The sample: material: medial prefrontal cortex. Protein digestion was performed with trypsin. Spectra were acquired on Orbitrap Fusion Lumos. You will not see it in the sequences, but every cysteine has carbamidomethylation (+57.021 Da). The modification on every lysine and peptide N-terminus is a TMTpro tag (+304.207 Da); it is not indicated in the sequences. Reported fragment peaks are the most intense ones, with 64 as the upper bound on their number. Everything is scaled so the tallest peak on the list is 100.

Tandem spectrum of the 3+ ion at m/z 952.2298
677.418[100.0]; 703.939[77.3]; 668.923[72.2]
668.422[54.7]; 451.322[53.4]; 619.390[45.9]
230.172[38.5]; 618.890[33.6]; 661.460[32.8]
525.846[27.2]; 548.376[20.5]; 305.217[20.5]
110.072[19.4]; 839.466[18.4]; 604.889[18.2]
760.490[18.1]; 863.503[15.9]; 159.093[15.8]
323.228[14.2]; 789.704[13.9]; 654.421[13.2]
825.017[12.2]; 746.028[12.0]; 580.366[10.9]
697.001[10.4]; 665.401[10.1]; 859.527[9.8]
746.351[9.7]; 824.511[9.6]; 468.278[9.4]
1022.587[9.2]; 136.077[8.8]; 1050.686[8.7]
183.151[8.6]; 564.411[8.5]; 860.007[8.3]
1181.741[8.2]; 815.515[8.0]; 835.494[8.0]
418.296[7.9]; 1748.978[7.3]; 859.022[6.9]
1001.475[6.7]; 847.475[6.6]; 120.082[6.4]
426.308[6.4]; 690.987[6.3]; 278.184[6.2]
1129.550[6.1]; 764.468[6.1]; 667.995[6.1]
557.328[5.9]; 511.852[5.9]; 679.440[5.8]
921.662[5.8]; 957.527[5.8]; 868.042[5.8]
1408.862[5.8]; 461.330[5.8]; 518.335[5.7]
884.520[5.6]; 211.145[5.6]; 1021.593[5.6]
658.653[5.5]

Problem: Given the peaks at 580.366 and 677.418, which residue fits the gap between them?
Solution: Gap of 97.052 observed, consistent with residue mass 97.053 for proline (P).

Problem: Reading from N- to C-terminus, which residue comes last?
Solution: That is lysine (K).

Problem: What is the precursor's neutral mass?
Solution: Neutral mass = 3 × (m/z − 1.00728) = 2853.668 Da.

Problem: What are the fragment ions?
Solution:
mz,ion
159.093,W immonium
305.217,whole tag
451.322,y1
461.330,b3^2
525.846,b4^2
580.366,y2
618.890,b5^2
619.390,b5^2+i
668.422,b6^2
668.923,b6^2+i
677.418,y3
703.939,b7^2
760.490,b8^2
815.515,b9-18^2
824.511,b9^2
825.017,b9^2+i
859.022,b10-18^2
859.527,b10-17^2
863.503,y4
1050.686,b4

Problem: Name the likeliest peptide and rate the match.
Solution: KLAEWVAIQSVSAWPEK 0.99

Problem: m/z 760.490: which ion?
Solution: At m/z 760.490 the ion is b8^2, which denotes the first 8 residues (KLAEWVAI), charge 2+.

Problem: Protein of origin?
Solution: Cytosolic non-specific dipeptidase (Cndp2, Q9D1A2), residues 21 to 37.

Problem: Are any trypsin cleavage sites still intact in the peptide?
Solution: It contains 1, located after K1.